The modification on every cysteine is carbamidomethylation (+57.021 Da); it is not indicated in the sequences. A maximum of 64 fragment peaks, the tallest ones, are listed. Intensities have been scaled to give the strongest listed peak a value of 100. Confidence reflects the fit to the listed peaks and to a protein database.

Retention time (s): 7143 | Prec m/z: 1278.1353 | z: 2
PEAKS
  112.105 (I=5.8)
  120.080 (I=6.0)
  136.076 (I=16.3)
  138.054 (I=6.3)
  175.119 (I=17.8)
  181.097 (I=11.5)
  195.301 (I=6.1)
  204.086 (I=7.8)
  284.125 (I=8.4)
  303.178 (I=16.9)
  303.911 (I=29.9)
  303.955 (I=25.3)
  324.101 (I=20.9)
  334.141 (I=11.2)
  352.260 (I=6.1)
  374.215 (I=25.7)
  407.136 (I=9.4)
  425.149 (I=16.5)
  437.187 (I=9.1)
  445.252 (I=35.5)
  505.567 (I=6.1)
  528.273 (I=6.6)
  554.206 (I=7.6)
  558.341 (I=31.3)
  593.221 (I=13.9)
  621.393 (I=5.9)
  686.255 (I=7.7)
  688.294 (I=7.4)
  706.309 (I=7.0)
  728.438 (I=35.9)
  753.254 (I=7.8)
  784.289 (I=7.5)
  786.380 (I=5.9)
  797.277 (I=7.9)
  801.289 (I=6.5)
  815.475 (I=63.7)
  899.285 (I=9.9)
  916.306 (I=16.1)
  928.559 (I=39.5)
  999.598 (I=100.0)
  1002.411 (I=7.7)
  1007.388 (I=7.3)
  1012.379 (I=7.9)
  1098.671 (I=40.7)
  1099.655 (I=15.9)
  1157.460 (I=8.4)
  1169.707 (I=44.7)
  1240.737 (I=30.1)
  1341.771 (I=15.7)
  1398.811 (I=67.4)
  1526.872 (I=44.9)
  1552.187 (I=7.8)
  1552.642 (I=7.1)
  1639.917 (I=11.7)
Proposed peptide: YCTFNDDIQGTAAVALSGLLAAQR
Match confidence: 0.99
Could also be: none found
Modifications: only the fixed ones
Mass error: +2.9 ppm
Intensity explained: 74%
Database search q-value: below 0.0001
From protein: NAD-dependent malic enzyme, mitochondrial (Me2, Q99KE1)
Species: Mus musculus
What each peak is: y1 = 175.119, y2 = 303.178, y3 = 374.215, y4 = 445.252, y5 = 558.341, y7 = 728.438, y8 = 815.475, y9 = 928.559, y10 = 999.598, y11 = 1098.671, y12 = 1169.707, y13 = 1240.737, y14 = 1341.771, y15 = 1398.811, y16 = 1526.872, b2 = 324.101, b3 = 425.149, b5 = 686.255, b6 = 801.289, b7 = 916.306, b9 = 1157.460, b3-18 = 407.136, b4-18 = 554.206, b7-17 = 899.285, b8-17 = 1012.379, immonium F = 120.080, immonium Y = 136.076

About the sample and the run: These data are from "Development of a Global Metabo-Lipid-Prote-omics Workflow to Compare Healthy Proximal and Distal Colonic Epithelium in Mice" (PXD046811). The sample was taken from Mus musculus. Conditions of this sample: genotype: wild type; health: healthy. Protein digestion was performed with trypsin. Instrument used: Q Exactive HF-X. Fragmentation used: HCD.